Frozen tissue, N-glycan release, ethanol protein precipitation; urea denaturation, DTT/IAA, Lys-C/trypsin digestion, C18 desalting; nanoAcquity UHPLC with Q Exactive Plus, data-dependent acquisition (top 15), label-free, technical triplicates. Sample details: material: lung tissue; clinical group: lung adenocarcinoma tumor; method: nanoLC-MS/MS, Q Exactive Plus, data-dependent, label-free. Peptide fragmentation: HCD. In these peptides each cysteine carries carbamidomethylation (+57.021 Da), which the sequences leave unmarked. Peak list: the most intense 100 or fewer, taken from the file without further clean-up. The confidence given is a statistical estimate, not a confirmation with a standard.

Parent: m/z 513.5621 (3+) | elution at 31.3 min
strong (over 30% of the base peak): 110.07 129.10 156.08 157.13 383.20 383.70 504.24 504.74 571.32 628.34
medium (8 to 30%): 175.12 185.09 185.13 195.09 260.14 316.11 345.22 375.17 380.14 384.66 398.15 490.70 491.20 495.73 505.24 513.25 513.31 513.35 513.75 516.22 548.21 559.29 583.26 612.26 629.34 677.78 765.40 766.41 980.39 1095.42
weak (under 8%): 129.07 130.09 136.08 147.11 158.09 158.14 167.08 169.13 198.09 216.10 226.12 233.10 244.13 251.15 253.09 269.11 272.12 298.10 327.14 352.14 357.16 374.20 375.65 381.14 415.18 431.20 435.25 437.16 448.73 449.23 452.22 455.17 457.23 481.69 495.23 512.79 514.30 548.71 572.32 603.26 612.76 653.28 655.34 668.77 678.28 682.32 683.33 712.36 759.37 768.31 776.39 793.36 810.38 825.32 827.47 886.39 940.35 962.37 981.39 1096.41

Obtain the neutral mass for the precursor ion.
Taking the proton mass 1.00728 off the m/z and then multiplying by 3 gives 1537.664 Da.

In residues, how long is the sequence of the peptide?
Peptide length = 13 residues.

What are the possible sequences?
AIMKDPDDHTVCH 0.99

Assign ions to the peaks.
110.07 imm. H
157.13 a2
156.08 y1
490.70 y8^2
185.13 b2
980.39 y8
316.11 y2
375.17 internal-MKD
559.29 b5
491.20 y8^2 iso1
612.26 y10^2
677.78 y11^2
548.21 y9^2
516.22 y4
1095.42 y9
384.66 y6^2
481.69 y8-H2O^2
298.10 y2-H2O
653.28 y5
981.39 y8 iso1
375.65 y6-H2O^2
327.14 y5^2
603.26 y10-H2O^2
768.31 y6
612.76 y10^2 iso1
678.28 y11^2 iso1
1096.41 y9 iso1
415.18 y3
962.37 y8-H2O
886.39 b8
668.77 y11-H2O^2
548.71 y9^2 iso1
158.14 a2 iso1

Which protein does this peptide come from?
NADH-cytochrome b5 reductase 3 (CYB5R3, P00387), residues 193 to 205.